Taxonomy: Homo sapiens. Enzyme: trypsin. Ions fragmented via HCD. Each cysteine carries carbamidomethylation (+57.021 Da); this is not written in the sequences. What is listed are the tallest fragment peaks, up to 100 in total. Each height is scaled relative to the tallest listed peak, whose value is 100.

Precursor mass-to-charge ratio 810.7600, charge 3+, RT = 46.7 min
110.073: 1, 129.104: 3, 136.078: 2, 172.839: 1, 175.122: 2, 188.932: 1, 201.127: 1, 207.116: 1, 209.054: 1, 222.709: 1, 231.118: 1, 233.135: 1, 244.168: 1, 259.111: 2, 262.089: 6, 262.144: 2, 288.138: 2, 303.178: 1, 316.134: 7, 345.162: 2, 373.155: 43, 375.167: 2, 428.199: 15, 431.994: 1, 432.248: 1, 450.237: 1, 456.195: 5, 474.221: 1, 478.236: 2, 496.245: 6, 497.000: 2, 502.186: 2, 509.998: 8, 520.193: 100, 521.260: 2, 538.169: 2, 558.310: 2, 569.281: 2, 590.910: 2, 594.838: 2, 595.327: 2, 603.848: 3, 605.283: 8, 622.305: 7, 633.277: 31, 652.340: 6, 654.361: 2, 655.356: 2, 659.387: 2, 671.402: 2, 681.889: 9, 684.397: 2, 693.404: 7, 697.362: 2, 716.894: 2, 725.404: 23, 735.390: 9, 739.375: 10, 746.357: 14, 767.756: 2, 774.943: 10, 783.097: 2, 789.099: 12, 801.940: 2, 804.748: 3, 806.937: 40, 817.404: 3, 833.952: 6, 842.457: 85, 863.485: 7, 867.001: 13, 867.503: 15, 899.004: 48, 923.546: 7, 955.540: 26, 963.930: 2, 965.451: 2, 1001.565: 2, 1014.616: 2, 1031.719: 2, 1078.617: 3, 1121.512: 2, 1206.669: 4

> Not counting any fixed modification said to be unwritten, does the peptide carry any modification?
Yes. Present: oxidation on M20.

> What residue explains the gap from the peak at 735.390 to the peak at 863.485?
The two peaks differ by 128.095; this matches lysine (K), residue mass 128.095.

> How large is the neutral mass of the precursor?
From (m/z − 1.00728) × 3 we get 2429.258 Da.

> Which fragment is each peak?
175.122 y1
303.178 y2
521.260 y4
622.305 y5
735.390 y6
863.485 y7
432.248 y7^2+
1078.617 y9
1206.669 y10
603.848 y10^2+
681.889 y12^2+
725.404 y13^2+
806.937 y14^2+
842.457 y15^2+
899.004 y16^2+
955.540 y17^2+
558.310 y5-CH4SO
605.283 y5-NH3
1014.616 y9-CH4SO
594.838 y10-H2O^2+
595.327 y10-NH3^2+
693.404 y13-CH4SO^2+
716.894 y13-NH3^2+
774.943 y14-CH4SO^2+
833.952 y15-NH3^2+
867.001 y16-CH4SO^2+
923.546 y17-CH4SO^2+
259.111 b2-NH3
316.134 b3-NH3
373.155 b4-NH3
136.078 imm(Y)
867.503 y16-CH4SO^2+ isotope

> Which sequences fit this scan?
* QFGGMLLAYSGVQSKKLTAM[Oxidation]QR (99%)

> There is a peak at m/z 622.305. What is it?
The identity of the m/z 622.305 peak is y5: the last 5 residues (TAMQR), charge 1+.

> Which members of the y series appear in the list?
y1, y2, y4, y5, y6, y7, y9, y10, y12, y13, y14, y15, y16 and y17.